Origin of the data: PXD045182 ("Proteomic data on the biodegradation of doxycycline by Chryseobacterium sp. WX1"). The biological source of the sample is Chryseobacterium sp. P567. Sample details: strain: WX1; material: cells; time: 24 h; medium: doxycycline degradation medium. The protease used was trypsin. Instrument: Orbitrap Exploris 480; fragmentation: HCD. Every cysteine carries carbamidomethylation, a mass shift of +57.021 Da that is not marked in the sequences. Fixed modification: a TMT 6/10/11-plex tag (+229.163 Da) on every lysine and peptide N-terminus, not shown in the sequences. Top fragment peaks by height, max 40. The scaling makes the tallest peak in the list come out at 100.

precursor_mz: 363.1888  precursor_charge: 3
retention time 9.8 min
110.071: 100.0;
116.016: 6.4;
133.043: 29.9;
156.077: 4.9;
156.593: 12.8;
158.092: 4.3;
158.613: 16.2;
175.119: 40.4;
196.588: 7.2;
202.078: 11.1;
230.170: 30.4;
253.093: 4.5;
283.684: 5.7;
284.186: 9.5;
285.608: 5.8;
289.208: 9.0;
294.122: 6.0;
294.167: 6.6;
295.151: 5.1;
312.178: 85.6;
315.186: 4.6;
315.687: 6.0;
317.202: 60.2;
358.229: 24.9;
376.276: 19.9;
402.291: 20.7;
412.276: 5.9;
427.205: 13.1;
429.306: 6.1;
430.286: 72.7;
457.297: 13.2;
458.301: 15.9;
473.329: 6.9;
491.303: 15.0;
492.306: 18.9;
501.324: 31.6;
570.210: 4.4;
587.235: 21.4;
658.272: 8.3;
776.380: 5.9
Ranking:
1. SLACDHR (prob. 99%)
Modifications: only the fixed ones; Calculated mass: 1086.5443 Da; Intensity explained: 76%; Bonds covered: 6 of 6; Observed mass: 1086.545 Da; Termini: one end was not made by the enzyme
Peaks accounted for: y1 +R (175.119), y2 +H (312.178), y2 2+ (156.593), y3 +D (427.205), y4 +C (587.235), y4 2+ (294.122), y5 +A (658.272), b1 +S (317.202), b2 +L (430.286), b3 +A (501.324), b5 +CD (776.380), y1-NH3 (158.092), y2-H2O (294.167), y2-NH3 (295.151), y4-NH3 (570.210), y4-NH3 2+ (285.608), b2-H2O (412.276), a1 (289.208), a2 (402.291), a3 (473.329), int. DH (253.093), Imm-H (110.071), Imm-C(cam) (133.043), cleaved tag (230.170)